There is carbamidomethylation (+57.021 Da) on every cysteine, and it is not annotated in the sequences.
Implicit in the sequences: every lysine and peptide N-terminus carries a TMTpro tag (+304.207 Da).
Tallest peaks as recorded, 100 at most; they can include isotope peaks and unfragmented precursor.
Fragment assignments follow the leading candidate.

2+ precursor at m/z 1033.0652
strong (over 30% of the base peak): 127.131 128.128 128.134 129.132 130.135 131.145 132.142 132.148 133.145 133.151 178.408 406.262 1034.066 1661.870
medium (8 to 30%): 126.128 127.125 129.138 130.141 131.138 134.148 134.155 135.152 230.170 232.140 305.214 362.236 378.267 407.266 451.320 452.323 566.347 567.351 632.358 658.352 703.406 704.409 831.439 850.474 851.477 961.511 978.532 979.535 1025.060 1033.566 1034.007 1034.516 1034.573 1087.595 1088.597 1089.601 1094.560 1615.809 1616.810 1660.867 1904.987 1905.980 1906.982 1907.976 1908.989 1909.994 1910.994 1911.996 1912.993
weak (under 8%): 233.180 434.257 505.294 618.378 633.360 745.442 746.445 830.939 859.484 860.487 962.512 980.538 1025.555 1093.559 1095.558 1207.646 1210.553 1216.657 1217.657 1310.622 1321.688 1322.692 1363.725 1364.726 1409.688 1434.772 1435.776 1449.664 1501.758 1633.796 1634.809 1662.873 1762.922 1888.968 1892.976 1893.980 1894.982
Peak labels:
m/z 451.32: y_1 +K
m/z 566.35: y_2 +D
m/z 703.41: y_3 +H
m/z 850.47: y_4 +F
m/z 978.53: y_5 +Q
m/z 1093.56: y_6 +D
m/z 406.26: b_1 +T
m/z 632.36: b_3 +PE
m/z 745.44: b_4 +L
m/z 859.48: b_5 +N
m/z 1087.60: b_7 +LD
m/z 961.51: y_5-NH3
m/z 378.27: a_1
m/z 305.21: tag ion
m/z 126.13: tag reporter
m/z 127.13: tag reporter
m/z 127.13: tag reporter
m/z 128.13: tag reporter
m/z 128.13: tag reporter
m/z 129.13: tag reporter
m/z 129.14: tag reporter
m/z 130.14: tag reporter
m/z 130.14: tag reporter
m/z 131.14: tag reporter
m/z 131.15: tag reporter
m/z 132.14: tag reporter
m/z 132.15: tag reporter
m/z 133.15: tag reporter
m/z 133.15: tag reporter
m/z 134.15: tag reporter
m/z 134.16: tag reporter
m/z 135.15: tag reporter
m/z 407.27: b_1 isotope
m/z 452.32: y_1 isotope
m/z 567.35: y_2 isotope
m/z 633.36: b_3 isotope
m/z 704.41: y_3 isotope
m/z 746.45: b_4 isotope
m/z 851.48: y_4 isotope
m/z 860.49: b_5 isotope
m/z 962.51: y_5-NH3 isotope
Best hit: TPELNLDQFHDK
Certainty: near certain, 99%
Mods: only the fixed ones; Elemental formula: C80[13C]14H147N19[15N]4O28; Monoisotopic mass: 2064.1137 Da; Mass error: +1.0 ppm; Intensity explained: 51%; Bonds covered: 10 of 11; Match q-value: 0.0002; Protein match: Calnexin (CANX, P27824); Location: 171-182; Taxon: Homo sapiens; Precursor neutral mass: 2064.116 Da; Residues the ladder does not order: P2-E3

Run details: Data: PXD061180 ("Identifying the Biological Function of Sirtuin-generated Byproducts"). Sample species: Homo sapiens. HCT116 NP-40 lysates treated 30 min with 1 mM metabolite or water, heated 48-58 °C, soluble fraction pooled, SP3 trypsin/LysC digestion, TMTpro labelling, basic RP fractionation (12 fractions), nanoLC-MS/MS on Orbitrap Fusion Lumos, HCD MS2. Recorded for this sample: strain: HCT116; material: cell lysate; extract: soluble fraction after 48-58 °C heat gradient; multiplexed treatments: water control, O-acetyl-ADP-ribose, ADP-ribose, nicotinamide, NAD, AMP (1 mM each). Enzyme: trypsin. Data were collected with HCD fragmentation on Orbitrap Fusion Lumos.